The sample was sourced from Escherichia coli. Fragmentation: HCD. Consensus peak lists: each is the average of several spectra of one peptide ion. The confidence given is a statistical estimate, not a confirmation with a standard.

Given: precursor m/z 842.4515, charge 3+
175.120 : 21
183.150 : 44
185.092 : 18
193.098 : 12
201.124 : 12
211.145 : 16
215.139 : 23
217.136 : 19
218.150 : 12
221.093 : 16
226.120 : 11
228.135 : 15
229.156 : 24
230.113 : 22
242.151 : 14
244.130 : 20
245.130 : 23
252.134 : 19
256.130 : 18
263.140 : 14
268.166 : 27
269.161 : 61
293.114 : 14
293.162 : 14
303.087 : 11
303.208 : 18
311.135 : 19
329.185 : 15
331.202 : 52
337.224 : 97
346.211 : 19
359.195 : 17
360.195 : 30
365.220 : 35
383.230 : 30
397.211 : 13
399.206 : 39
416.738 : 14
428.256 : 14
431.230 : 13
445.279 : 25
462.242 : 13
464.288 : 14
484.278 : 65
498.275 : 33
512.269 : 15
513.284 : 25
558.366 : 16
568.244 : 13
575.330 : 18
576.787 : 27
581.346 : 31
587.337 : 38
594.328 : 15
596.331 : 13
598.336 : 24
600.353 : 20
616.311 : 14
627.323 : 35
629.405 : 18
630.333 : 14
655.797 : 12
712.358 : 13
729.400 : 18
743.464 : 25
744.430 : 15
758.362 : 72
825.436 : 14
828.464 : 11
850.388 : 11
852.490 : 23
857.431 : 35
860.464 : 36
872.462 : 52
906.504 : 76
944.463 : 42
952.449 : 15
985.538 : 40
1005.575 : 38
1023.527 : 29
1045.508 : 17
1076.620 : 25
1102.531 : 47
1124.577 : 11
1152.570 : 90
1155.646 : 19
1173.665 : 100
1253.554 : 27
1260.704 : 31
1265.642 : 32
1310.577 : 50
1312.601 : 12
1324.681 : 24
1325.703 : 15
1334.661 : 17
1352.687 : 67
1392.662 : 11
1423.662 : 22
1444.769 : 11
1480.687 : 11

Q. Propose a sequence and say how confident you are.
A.
1) TTLRQPYYELSPAVYNALVQAK 0.99

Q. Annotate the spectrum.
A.
y2: 218.150
y3: 346.211
y4: 445.279
y5: 558.366
y6: 629.405
y8: 906.504
y9: 1005.575
y10: 1076.620
y11: 1173.665
y11²⁺: 587.337
y12: 1260.704
b5: 600.353
b7: 860.464
b8: 1023.527
b8²⁺: 512.269
b9: 1152.570
b9²⁺: 576.787
b10: 1265.642
b11: 1352.687
y2-NH3: 201.124
y3-NH3: 329.185
y4-NH3: 428.256
b2-H2O: 185.092
b4-NH3²⁺: 228.135
b11-H2O: 1334.661
a9: 1124.577
a11: 1324.681
int SPA: 256.130
int PAV: 268.166
int PAVY: 431.230
int YNAL: 462.242
int PAVYNA: 616.311
a11 M+1: 1325.703

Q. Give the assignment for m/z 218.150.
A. At m/z 218.150: y2, corresponding to the last 2 residues (AK), charge 1+.

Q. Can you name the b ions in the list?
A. b5, b7, b8, b9, b10 and b11.

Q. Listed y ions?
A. y2, y3, y4, y5, y6, y8, y9, y10, y11 and y12.